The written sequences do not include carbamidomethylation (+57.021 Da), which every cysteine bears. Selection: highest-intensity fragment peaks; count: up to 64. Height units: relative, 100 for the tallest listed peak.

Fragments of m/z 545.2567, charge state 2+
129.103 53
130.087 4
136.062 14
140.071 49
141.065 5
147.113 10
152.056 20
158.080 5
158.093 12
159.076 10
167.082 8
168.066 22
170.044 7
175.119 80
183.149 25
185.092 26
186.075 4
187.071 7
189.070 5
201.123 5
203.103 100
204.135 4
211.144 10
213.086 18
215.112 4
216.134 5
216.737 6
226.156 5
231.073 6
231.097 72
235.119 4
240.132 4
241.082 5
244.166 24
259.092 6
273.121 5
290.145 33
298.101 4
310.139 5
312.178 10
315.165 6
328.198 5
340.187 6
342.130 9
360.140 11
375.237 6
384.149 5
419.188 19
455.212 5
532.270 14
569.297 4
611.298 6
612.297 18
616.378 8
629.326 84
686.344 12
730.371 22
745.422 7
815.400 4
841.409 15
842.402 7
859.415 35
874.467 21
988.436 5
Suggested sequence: TEETPIEDR, 0.99
Elemental formula: C44H72N12O20
Monoisotopic mass: 1088.4986 Da
Explained intensity: 59%
Protein: Type VI secretion system contractile sheath small subunit (PMI0749, B4ET61)
Location: 46-54
Observed mass: 1088.499 Da
Order taken from the database: T1-E2
Fragment matches: y1-NH3 158.093, y1 175.119, internal-PI-CO 183.149, a2 203.103, internal-PI 211.144, b2-H2O 213.086, b2 231.097, internal-EE-H2O 241.082, internal-EE 259.092, y2-NH3 273.121, y2 290.145, y5(2+) 315.165, internal-PIE 340.187, b3-H2O 342.130, b3 360.140, y3 419.188, internal-PIED 455.212, y4 532.270, y5-NH3 612.297, y5 629.326, y6 730.371, y7-H2O 841.409, y7 859.415
Probably co-isolated: SKEELQSLR/2 at m/z 545.30, with b2 216.134, y3 375.237, y5 616.378, y6 745.422, y7 874.467

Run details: Species in the dataset: Candida albicans and Proteus mirabilis HI4320. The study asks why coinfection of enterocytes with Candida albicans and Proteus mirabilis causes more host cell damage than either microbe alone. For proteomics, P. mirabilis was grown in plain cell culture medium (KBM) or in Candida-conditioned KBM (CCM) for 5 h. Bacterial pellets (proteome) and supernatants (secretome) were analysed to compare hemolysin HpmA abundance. Experimental condition: strain: HI4320; medium: KBM cell culture medium; treatment: none (unconditioned medium); time: 5 h. The proteins had been digested by trypsin. Data were collected on Q Exactive HF.